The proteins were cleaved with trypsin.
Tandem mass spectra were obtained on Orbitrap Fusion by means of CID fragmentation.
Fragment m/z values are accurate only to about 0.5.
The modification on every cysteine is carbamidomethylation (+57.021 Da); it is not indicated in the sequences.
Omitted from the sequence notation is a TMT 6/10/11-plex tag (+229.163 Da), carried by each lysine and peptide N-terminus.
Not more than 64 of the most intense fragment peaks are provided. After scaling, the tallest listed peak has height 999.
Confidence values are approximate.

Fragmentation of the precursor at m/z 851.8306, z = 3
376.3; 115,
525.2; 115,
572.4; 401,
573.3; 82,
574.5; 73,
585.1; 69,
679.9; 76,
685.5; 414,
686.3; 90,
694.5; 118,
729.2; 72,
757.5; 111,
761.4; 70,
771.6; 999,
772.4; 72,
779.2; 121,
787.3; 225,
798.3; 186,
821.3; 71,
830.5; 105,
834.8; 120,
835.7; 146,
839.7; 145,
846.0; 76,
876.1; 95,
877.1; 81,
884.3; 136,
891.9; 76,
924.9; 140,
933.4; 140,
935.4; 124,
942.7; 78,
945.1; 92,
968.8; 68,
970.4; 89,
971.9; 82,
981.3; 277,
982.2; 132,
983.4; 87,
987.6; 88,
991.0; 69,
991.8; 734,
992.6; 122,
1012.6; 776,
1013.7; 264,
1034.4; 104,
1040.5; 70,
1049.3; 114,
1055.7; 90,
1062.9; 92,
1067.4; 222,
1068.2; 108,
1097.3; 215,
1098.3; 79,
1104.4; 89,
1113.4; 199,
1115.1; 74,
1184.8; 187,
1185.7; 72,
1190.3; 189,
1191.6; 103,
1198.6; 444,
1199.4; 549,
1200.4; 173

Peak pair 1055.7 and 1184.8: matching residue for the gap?
The spacing of 129.1 matches glutamate (E), whose residue mass is 129.0.

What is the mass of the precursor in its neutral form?
Neutral mass: 2552.470 Da; formula: (m/z − 1.00728) × 3.

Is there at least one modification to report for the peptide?
No, there is none to report.

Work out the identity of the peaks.
1012.6 → y9
935.4 → y15^2+
991.8 → y16^2+
1049.3 → y17^2+
1113.4 → y18^2+
572.4 → b3
942.7 → b7
1055.7 → b8
1184.8 → b9
771.6 → b10^2+
884.3 → b12^2+
1034.4 → b15^2+
1190.3 → b18^2+
685.5 → b4 or y10^2+
846.0 → prec-18^3+
573.3 → b3 isotope
1013.7 → y9 isotope
1185.7 → b9 isotope

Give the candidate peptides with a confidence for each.
VQDILSGIEKPQVSNIQAR (confidence 99%)

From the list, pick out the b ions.
b3, b7, b8, b9, b10, b12, b15 and b18.

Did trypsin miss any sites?
Missed cleavages: none.